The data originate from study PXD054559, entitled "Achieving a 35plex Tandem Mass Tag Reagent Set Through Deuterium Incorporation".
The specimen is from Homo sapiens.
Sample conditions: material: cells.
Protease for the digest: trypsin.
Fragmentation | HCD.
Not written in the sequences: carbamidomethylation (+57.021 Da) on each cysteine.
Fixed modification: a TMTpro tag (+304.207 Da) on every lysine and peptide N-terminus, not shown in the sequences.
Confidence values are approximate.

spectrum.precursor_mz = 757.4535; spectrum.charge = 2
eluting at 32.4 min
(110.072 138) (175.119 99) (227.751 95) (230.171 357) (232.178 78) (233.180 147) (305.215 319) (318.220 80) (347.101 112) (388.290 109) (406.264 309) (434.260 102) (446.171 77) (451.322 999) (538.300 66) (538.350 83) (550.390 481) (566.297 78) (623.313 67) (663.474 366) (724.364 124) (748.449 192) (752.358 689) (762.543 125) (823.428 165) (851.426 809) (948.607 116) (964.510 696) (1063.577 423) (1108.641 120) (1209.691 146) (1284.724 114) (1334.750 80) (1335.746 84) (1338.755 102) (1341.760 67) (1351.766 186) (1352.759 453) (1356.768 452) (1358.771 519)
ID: TCGEVIVK
Confidence in the match: almost certain, 99%
Mods: only the fixed ones
Monoisotopic mass: 1512.8831 Da
Error: +6.2 ppm
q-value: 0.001
From protein: Zinc finger protein 281 (ZNF281, Q9Y2X9)
Position in protein: 366-373
Taxon: Homo sapiens
Order not shown by the fragments: none
Peak assignments: y1 = 451.322, b5 = 851.426, b6 = 964.510, b4 = 752.358, y2 = 550.390, b7 = 1063.577, y3 = 663.474, intact tag = 305.215, b1 = 406.264, p-H2O++ = 748.449, a5 = 823.428, y4 = 762.543, a4 = 724.364, y7 = 1108.641, y6 = 948.607, CGE internal = 347.101, b2 = 566.297, CGEV internal = 446.171, b3 = 623.313, a2 = 538.300